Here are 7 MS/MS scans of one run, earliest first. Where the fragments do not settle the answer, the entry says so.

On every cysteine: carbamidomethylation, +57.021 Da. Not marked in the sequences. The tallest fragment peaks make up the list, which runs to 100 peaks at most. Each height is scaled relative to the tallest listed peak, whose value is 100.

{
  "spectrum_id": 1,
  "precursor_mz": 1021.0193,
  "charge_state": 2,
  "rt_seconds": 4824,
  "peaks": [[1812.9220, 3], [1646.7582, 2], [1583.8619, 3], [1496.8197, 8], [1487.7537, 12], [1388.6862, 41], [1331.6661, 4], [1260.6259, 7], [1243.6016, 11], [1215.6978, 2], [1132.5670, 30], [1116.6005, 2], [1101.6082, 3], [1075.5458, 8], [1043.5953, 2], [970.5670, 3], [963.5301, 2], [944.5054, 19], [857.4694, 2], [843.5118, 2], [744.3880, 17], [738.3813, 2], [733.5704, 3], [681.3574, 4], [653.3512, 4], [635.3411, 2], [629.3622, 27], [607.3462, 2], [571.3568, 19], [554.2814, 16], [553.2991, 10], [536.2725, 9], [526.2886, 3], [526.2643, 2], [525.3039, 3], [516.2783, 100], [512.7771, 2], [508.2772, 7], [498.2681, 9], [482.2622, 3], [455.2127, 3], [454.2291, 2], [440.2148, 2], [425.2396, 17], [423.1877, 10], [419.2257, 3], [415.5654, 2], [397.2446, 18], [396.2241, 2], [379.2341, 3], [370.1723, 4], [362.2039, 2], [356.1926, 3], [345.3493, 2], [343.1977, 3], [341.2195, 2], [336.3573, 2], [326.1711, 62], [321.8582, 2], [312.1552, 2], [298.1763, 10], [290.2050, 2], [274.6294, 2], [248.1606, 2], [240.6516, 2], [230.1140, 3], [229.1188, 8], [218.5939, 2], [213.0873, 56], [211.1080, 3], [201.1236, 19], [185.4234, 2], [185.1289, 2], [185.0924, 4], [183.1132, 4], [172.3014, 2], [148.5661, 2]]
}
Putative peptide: EVPEVVGAQGMSIDLPGGGTK, 75% or other, 25%
Annotation: 516.2783 -> y6, 326.1711 -> b3, 1388.6862 -> y15, 1132.5670 -> y12, 629.3622 -> y7, 201.1236 -> a2, 944.5054 -> y10, 744.3880 -> y8, 425.2396 -> int VPEV, 554.2814 -> b5, 1487.7537 -> y16, 1243.6016 -> y13-NH3, 298.1763 -> a3, 553.2991 -> int PEVVGA, 536.2725 -> b5-H2O, 498.2681 -> y6-H2O, 229.1188 -> b2, 1075.5458 -> y11, 1260.6259 -> y13, 653.3512 -> b6, 1331.6661 -> y14, 370.1723 -> int PGGGT, 526.2886 -> a5, 419.2257 -> y5, 356.1926 -> int VGAQ, 1812.9220 -> y19, 211.1080 -> b2-H2O, 482.2622 -> int PEVVG, 455.2127 -> b4, 248.1606 -> y2, 635.3411 -> b6-H2O, 362.2039 -> y4, 857.4694 -> y9

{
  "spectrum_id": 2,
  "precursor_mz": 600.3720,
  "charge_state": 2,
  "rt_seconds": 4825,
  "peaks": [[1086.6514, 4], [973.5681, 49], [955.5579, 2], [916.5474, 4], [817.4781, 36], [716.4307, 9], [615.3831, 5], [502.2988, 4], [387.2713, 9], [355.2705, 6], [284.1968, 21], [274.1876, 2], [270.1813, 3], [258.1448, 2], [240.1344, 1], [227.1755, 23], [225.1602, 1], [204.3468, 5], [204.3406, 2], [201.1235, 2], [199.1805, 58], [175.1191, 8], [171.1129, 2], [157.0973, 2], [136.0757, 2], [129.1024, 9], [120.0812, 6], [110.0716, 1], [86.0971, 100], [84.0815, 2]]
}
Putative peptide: no confident match

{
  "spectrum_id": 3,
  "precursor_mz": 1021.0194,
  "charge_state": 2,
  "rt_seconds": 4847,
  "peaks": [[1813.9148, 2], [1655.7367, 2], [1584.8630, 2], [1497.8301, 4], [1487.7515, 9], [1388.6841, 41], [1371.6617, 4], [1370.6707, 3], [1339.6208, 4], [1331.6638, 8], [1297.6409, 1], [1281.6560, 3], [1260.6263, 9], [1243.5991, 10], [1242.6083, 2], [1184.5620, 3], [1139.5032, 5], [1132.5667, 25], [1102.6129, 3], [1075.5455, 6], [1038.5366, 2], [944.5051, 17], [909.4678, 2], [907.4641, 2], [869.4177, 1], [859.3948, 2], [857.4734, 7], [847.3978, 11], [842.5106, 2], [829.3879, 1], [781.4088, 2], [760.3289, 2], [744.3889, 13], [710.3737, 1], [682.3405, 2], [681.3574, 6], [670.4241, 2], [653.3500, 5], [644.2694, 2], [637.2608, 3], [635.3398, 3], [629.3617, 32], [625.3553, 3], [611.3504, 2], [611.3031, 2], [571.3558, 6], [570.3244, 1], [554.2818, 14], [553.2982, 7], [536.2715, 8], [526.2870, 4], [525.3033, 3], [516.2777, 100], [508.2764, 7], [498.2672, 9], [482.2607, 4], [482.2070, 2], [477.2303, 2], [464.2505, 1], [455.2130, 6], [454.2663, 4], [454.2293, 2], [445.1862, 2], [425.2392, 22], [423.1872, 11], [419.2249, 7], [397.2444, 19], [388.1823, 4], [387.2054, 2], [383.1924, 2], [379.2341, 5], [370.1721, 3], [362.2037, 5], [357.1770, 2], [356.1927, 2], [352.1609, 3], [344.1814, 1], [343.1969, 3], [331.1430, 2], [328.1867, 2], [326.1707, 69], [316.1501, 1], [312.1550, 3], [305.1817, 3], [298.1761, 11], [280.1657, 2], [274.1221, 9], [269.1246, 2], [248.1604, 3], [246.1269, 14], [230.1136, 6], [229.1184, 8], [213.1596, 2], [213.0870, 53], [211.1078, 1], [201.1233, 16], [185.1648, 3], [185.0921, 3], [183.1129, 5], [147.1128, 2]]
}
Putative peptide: EVPDLVGAQGMSIDLPGGGTK, 75% or other, 25%
Annotation: 516.2777 -> y6, 326.1707 -> b3, 213.0870 -> int PD, 1388.6841 -> y15, 629.3617 -> y7, 1132.5667 -> y12, 425.2392 -> int VPDL, 944.5051 -> y10, 201.1233 -> a2, 554.2818 -> b5, 744.3889 -> y8, 298.1761 -> a3, 423.1872 -> b4-H2O, 1243.5991 -> y13-NH3, 1487.7515 -> y16, 1260.6263 -> y13, 498.2672 -> y6-H2O, 229.1184 -> b2, 536.2715 -> b5-H2O, 1331.6638 -> y14, 553.2982 -> int PDLVGA, 419.2249 -> y5, 857.4734 -> y9, 1075.5455 -> y11, 653.3500 -> b6, 362.2037 -> y4, 1371.6617 -> y15-NH3, 482.2607 -> int PDLVG, 526.2870 -> a5, 1184.5620 -> b12, 185.0921 -> int PD-CO, 1370.6707 -> y15-H2O, 370.1721 -> int PGGGT, 635.3398 -> b6-H2O, 312.1550 -> int VPD, 625.3553 -> a6, 185.1648 -> int LV-CO, 305.1817 -> y3, 248.1604 -> y2, 147.1128 -> y1, 781.4088 -> b8, 611.3504 -> y7-H2O, 328.1867 -> int DLV, 269.1246 -> int PGGG, 356.1927 -> int VGAQ, 909.4678 -> b9, 383.1924 -> int DLPG, 1242.6083 -> y13-H2O, 213.1596 -> int LV, 211.1078 -> b2-H2O, 316.1501 -> int SID, 710.3737 -> b7, 1297.6409 -> b13

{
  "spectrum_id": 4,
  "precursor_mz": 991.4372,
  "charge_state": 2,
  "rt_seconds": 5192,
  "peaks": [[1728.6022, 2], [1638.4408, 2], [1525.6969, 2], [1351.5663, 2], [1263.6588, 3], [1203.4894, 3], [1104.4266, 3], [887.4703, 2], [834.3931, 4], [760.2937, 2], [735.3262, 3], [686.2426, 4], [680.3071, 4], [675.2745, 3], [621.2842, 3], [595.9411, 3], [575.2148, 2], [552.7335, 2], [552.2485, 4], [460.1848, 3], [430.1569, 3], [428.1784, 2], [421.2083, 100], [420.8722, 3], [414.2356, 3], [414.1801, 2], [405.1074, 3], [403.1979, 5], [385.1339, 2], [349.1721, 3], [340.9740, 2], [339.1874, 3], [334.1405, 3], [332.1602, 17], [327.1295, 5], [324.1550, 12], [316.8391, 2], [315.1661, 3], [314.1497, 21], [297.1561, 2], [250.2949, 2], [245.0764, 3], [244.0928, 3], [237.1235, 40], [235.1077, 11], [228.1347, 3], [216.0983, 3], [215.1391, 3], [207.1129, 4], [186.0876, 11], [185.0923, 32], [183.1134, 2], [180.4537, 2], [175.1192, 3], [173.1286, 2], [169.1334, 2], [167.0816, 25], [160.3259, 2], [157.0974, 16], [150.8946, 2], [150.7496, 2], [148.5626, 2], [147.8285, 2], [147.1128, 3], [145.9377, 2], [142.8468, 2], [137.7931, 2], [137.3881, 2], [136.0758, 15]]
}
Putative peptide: GQDECGIESQVVAGMPSFA, 99%
Annotation: 421.2083 -> y4, 237.1235 -> y2, 185.0923 -> int PS, 167.0816 -> int PS-H2O, 314.1497 -> int PSF-H2O, 332.1602 -> int PSF, 157.0974 -> int PS-CO, 324.1550 -> y3, 235.1077 -> int SF, 186.0876 -> b2, 403.1979 -> y4-H2O, 207.1129 -> int SF-CO, 680.3071 -> y7, 552.2485 -> y5, 430.1569 -> b4, 1104.4266 -> b10, 1203.4894 -> b11, 414.2356 -> int SQVV, 245.0764 -> int DE, 315.1661 -> int SQV, 405.1074 -> int DEC, 460.1848 -> int ECGI, 228.1347 -> int QV, 216.0983 -> int SQ, 244.0928 -> int QD, 760.2937 -> b7, 297.1561 -> int SQV-H2O

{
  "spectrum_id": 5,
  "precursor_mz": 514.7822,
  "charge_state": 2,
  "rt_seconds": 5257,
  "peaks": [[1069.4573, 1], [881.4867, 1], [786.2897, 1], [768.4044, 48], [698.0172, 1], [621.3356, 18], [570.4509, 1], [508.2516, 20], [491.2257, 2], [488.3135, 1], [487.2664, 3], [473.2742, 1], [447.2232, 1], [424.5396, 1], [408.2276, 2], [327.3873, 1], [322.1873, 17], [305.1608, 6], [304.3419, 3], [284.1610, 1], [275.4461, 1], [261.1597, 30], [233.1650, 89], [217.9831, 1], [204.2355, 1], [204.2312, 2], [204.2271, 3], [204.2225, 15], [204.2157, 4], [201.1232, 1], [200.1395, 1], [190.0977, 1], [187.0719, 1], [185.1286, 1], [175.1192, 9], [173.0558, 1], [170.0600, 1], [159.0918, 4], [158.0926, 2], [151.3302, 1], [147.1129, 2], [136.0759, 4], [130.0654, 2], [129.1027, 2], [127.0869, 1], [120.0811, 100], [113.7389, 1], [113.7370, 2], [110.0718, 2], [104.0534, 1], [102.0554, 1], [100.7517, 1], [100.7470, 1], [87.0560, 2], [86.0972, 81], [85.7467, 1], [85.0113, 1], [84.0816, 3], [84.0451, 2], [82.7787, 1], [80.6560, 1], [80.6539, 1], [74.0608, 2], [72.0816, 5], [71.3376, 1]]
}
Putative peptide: FIFLGEFR, 99%
Annotation: 120.0811 -> imm. F, 233.1650 -> a2, 86.0972 -> imm. L/I, 768.4044 -> y6, 261.1597 -> b2, 508.2516 -> y4, 621.3356 -> y5, 322.1873 -> y2, 175.1192 -> y1, 305.1608 -> y2-NH3, 158.0926 -> y1-NH3, 408.2276 -> b3, 491.2257 -> y4-NH3, 84.0451 -> imm. E-H2O, 102.0554 -> imm. E, 881.4867 -> y7, 187.0719 -> int GE, 447.2232 -> int FLGE

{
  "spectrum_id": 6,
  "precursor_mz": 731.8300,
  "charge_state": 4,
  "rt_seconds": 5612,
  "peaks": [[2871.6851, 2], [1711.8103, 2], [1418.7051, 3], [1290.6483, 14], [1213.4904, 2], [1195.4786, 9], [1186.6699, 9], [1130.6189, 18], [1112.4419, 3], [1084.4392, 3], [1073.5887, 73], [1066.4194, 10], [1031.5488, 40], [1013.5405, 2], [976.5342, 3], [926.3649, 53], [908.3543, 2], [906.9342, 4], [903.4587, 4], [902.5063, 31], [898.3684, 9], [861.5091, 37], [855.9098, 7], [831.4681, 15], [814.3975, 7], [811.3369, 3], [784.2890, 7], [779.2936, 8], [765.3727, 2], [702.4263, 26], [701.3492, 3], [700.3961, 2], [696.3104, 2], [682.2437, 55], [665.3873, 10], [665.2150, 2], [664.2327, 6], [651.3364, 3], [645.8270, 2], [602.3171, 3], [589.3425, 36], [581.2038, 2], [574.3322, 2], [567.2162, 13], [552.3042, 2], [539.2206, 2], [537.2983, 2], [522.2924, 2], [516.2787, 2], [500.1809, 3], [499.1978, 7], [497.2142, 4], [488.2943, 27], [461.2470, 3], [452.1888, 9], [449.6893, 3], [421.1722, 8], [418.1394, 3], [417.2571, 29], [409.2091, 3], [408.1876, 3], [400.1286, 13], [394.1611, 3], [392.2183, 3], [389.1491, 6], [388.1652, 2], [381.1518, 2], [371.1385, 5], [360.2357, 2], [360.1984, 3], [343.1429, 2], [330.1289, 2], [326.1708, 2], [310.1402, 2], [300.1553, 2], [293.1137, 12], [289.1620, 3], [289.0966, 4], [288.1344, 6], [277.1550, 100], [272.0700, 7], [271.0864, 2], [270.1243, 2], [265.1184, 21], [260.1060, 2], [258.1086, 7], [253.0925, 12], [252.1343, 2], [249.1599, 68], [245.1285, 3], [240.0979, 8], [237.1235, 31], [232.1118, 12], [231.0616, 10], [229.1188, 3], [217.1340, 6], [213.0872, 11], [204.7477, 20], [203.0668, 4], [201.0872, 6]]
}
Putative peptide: DDAQHDPFWTYEQCVEAELTAGGRK isolated at M+1, 99%
Annotation: 682.2437 -> b6, 926.3649 -> b8, 1031.5488 -> y10, 589.3425 -> y6, 902.5063 -> y9, 417.2571 -> y4, 488.2943 -> y5, 702.4263 -> y7, 1130.6189 -> y11, 831.4681 -> y8, 1290.6483 -> y12, 400.1286 -> int EQC-H2O, 567.2162 -> b5, 231.0616 -> b2, 1195.4786 -> b10-H2O, 452.1888 -> int DAQH, 898.3684 -> a8, 779.2936 -> b7, 421.1722 -> int YEQ, 855.9098 -> y15++, 664.2327 -> b6-H2O, 389.1491 -> int CVE, 371.1385 -> int CVE-H2O, 203.0668 -> a2, 497.2142 -> int HDPF, 418.1394 -> int EQC, 1418.7051 -> y13, 394.1611 -> int TYE, 1112.4419 -> b9, 701.3492 -> y13-NH3++, 1213.4904 -> b10, 539.2206 -> a5, 300.1553 -> int VEA, 330.1289 -> int EAE, 1013.5405 -> y10-H2O, 360.2357 -> y3, 581.2038 -> int YEQC, 908.3543 -> b8-H2O, 388.1652 -> int QCV, 381.1518 -> int QHD, 765.3727 -> y14-H2O++, 645.8270 -> y12++, 516.2787 -> y10++, 665.2150 -> b6-NH3

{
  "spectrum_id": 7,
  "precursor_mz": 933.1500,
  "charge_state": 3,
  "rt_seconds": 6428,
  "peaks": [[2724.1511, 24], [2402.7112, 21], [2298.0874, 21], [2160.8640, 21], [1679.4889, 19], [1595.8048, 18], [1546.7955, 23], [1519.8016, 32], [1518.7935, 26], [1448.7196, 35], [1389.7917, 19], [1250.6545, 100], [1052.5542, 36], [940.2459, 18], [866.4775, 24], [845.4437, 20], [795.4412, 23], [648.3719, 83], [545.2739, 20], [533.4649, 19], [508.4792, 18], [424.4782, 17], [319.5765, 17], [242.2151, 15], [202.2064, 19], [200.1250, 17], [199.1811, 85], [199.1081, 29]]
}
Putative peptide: ILDEEFRPLGYNVPTWAFPSFGLK isolated at M+1, 40% or ILDEEFRPLGYN(deam)VPTWAFPSFGLK, 20% or other, 40%
Annotation, assuming the first: 1250.6545 -> y11, 199.1811 -> a2, 648.3719 -> y6, 1052.5542 -> y9, 1519.8016 -> a13 M+1, 199.1081 -> int PT, 1518.7935 -> a13, 866.4775 -> y8, 795.4412 -> y7, 1546.7955 -> b13, 545.2739 -> int PLGYN

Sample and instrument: The protease used was trypsin. Instrument of acquisition: Q Exactive.